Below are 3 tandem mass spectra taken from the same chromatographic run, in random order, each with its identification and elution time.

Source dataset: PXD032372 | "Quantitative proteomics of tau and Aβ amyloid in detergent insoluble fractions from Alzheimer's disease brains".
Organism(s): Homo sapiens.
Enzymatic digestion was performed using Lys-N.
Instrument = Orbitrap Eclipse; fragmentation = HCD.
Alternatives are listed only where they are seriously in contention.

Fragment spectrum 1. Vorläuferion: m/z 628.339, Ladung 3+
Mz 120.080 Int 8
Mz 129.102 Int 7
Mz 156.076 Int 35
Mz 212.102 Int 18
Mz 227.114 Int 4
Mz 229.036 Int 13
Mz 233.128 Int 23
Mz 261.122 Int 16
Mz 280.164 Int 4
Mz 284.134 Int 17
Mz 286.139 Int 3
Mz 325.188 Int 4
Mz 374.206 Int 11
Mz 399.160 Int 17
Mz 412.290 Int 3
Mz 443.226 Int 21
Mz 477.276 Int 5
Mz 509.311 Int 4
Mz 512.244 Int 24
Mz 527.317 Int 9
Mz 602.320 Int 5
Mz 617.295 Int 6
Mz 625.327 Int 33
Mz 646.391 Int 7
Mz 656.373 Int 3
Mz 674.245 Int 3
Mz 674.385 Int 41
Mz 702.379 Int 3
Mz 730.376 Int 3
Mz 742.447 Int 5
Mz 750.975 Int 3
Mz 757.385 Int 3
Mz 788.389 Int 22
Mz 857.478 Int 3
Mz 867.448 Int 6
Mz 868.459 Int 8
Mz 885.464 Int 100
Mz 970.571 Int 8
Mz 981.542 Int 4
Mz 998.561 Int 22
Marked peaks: {"156.076": "y1", "227.114": "y2", "284.134": "y3", "399.160": "y4", "512.244": "y5", "625.327": "y6", "788.389": "y7", "443.226": "y8 2+", "412.290": "b4", "527.317": "b5", "674.385": "b6", "998.561": "b9", "509.311": "b5-H2O", "656.373": "b6-H2O", "868.459": "b8-NH3", "981.542": "b9-NH3", "646.391": "a6", "970.571": "a9", "212.102": "internal-PN", "233.128": "internal-PY-CO", "261.122": "internal-PY", "286.139": "internal-GLD", "325.188": "internal-PNL", "374.206": "internal-LPY", "602.320": "internal-PYLID", "120.080": "immonium F"}
Best match: KLGLDFPNLPYLIDGAH
Certainty: very strong, 99%
Elution time: 104.7 minutes

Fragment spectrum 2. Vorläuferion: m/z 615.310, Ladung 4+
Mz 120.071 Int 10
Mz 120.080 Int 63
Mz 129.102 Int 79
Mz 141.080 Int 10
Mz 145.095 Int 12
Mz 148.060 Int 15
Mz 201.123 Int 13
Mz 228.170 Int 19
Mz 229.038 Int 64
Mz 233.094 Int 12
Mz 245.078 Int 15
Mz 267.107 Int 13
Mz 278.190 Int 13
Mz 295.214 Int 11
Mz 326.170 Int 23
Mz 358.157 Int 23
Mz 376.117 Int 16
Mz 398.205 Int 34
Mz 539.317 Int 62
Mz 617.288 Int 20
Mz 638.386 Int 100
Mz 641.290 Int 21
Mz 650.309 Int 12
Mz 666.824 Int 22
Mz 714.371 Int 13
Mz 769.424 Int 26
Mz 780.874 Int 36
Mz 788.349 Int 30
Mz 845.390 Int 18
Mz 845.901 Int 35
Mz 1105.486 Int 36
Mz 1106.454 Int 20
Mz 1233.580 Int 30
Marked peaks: {"398.205": "y3", "641.290": "y5", "788.349": "y6", "1105.486": "y9", "1233.580": "y10", "617.288": "y10 2+", "666.824": "y11 2+", "780.874": "y13 2+", "845.390": "y14 2+", "539.317": "b5", "638.386": "b6", "769.424": "b7", "714.371": "y12-H2O 2+", "295.214": "b3-H2O", "228.170": "internal-VK", "245.078": "internal-ED", "267.107": "internal-EH", "326.170": "internal-PEV", "358.157": "internal-EDL", "376.117": "internal-MED", "120.080": "immonium F"}
Best match: KLAPEVMEDLVKSTEFNEHEL
Certainty: very strong, 99%
Elution time: 90.5 minutes

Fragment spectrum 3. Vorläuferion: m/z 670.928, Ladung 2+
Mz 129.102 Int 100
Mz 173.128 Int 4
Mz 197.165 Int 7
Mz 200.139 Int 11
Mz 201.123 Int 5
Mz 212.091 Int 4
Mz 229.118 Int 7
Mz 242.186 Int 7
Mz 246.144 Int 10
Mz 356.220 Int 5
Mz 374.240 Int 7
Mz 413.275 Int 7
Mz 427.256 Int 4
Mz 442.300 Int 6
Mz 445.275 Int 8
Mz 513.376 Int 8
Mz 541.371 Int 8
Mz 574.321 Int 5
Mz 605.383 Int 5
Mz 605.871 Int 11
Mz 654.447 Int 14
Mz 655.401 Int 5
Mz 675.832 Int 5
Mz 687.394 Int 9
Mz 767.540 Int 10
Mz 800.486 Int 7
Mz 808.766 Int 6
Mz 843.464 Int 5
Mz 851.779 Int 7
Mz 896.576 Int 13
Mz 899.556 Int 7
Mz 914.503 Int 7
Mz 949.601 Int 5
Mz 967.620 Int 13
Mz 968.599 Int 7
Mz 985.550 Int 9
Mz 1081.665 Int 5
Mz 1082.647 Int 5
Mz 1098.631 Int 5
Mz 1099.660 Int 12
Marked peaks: {"246.144": "y2", "374.240": "y3", "445.275": "y4", "574.321": "y5", "687.394": "y6", "800.486": "y7", "899.556": "y8", "1099.660": "y10", "242.186": "b2", "442.300": "b4", "541.371": "b5", "654.447": "b6", "767.540": "b7", "896.576": "b8", "967.620": "b9", "605.383": "b11 2+", "229.118": "y2-NH3", "1081.665": "y10-H2O", "1082.647": "y10-NH3", "949.601": "b9-H2O", "513.376": "a5", "173.128": "internal-TV-CO", "200.139": "internal-AK", "201.123": "internal-TV", "356.220": "internal-ILE", "413.275": "internal-LTVV", "427.256": "internal-ILEA"}
Best match: KLTVVILEAKNL
Certainty: very strong, 99%
Elution time: 71.7 minutes